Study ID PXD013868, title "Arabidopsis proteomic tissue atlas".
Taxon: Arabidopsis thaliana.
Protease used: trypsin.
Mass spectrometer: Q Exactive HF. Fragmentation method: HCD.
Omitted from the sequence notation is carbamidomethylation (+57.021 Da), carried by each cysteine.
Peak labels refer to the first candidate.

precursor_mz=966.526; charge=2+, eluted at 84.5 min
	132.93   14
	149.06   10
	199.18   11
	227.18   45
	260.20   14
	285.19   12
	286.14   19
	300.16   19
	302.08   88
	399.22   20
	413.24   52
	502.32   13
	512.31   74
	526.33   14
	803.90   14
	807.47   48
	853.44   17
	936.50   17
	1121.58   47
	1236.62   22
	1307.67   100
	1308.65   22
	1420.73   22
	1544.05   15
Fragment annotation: 1307.67 [y13], 512.31 [b5], 807.47 [y7], 1121.58 [y11], 227.18 [b2], 1420.73 [y14], 1236.62 [y12], 399.22 [internal LVDA], 286.14 [internal VDA], 300.16 [internal DAI], 853.44 [y17++], 260.20 [y2], 803.90 [y16++], 502.32 [y4], 199.18 [a2]
Candidate: LLVDAIADGGAEPAHLEIK
Chance of being right: 99%
Lower-ranked matches: n/a
Bonds covered: 9 of 18
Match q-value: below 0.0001
Neutral mass: 1931.037 Da